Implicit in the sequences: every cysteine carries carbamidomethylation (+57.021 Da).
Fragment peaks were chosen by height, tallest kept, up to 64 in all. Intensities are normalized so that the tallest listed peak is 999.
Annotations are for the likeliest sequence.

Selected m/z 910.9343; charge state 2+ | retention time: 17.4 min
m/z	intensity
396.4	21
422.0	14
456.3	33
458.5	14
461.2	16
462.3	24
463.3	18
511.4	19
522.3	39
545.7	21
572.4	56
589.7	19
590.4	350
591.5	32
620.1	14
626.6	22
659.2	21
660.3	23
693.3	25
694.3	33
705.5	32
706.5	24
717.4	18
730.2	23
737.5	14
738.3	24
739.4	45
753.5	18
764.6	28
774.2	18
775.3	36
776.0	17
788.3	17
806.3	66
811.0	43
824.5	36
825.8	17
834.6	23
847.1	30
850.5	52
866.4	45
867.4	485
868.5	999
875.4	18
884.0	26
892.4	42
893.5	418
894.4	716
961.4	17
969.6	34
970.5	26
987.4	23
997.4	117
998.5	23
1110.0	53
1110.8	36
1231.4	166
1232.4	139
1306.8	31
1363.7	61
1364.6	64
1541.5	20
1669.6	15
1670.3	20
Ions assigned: y3 +DQK[Label:13C(6)] at 396.4; y5 +PP at 590.4; y6 +D at 705.5; y7 +E at 834.6; y8 +Y at 997.4; y11 +PVL at 1306.8; y12 +G at 1363.7; y14++ +GE at 775.3; y15++ +A at 811.0; b9 at 824.5; b10 +Y at 987.4; b12 +ED at 1231.4; y5-H2O at 572.4; b8-H2O at 693.3; b9-H2O at 806.3; b10-H2O at 969.6; y5 iso1 at 591.5; b10-H2O iso1 at 970.5; y8 iso1 at 998.5; b12 iso1 at 1232.4; y12 iso1 at 1364.6
Assignment: EAAGEGPVLYEDPPDQK[Label:13C(6)], probability 99%
PTMs: a heavy SILAC label on K17
Monoisotopic mass: 1819.8572 Da
Explained intensity: 28%

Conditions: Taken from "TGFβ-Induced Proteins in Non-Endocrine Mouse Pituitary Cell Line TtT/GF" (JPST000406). The origin of the sample is Mus musculus. Sample details: strain: TtT/GF; material: cultured cells; silac mix: vehicle (light) and TGFβ (heavy); fraction: fraction 1. The proteins had been digested by trypsin. Run on LTQ Orbitrap. Fragments were measured at unit resolution, so match them within 0.5 m/z.